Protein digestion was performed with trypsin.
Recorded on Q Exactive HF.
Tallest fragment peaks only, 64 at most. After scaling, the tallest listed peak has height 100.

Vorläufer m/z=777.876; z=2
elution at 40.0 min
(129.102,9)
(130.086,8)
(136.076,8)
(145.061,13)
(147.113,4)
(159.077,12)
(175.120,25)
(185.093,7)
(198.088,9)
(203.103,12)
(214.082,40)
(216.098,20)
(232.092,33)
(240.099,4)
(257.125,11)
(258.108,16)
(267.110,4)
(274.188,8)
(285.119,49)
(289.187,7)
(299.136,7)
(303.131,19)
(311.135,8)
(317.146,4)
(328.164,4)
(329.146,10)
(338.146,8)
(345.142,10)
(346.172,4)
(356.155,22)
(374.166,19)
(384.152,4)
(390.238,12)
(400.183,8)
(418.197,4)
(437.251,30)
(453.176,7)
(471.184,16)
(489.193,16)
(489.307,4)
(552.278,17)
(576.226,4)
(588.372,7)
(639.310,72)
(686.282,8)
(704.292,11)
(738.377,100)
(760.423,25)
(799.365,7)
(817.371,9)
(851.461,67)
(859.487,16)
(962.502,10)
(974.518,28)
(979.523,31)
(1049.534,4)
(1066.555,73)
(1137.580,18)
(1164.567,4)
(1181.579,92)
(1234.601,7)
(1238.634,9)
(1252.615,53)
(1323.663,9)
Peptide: no peptide assigned